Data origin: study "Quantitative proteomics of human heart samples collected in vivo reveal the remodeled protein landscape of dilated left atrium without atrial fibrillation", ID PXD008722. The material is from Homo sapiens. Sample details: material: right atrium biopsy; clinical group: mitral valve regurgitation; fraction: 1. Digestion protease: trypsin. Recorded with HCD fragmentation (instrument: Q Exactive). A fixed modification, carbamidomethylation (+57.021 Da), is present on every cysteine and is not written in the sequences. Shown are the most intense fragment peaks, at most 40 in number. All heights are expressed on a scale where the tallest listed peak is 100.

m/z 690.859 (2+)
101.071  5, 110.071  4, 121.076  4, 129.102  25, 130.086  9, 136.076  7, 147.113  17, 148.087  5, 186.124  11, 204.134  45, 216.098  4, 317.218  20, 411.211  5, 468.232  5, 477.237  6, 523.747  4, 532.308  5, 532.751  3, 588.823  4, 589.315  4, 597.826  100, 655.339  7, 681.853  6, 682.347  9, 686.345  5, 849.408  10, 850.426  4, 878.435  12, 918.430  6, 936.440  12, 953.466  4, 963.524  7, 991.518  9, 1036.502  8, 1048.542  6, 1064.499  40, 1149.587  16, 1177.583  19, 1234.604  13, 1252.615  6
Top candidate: ADLRETYSQLGK [0.99]
PTMs: none
Formula: C59H97N17O21
Explained intensity: 84%
Backbone bonds with an ion: 8 of 11
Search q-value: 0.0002
Source protein: Myosin regulatory light chain 2, atrial isoform (MYL7, Q01449)
Location: 55-66
Organism: Homo sapiens
Observed mass: 1379.703 Da
Order not shown by the fragments: L3-T6
Matched peaks:
101.071  5 [imm. Q], 110.071  4 [?], 121.076  4 [?], 129.102  25 [y1-H2O], 130.086  9 [y1-NH3], 136.076  7 [imm. Y], 147.113  17 [y1], 148.087  5 [?], 186.124  11 [y2-H2O], 204.134  45 [y2], 216.098  4 [int(SQ)], 317.218  20 [y3], 411.211  5 [?], 468.232  5 [?], 477.237  6 [?], 523.747  4 [b9-H2O^2], 532.308  5 [y5], 532.751  3 [b9^2], 588.823  4 [y10-H2O^2], 589.315  4 [y10-NH3^2], 597.826  100 [y10^2], 655.339  7 [y11^2], 681.853  6 [p-H2O^2], 682.347  9 [p-NH3^2], 686.345  5 [b6], 849.408  10 [b7], 850.426  4 [?], 878.435  12 [?], 918.430  6 [b8-H2O], 936.440  12 [b8], 953.466  4 [?], 963.524  7 [?], 991.518  9 [?], 1036.502  8 [a9], 1048.542  6 [?], 1064.499  40 [b9], 1149.587  16 [a10], 1177.583  19 [b10], 1234.604  13 [b11], 1252.615  6 [?]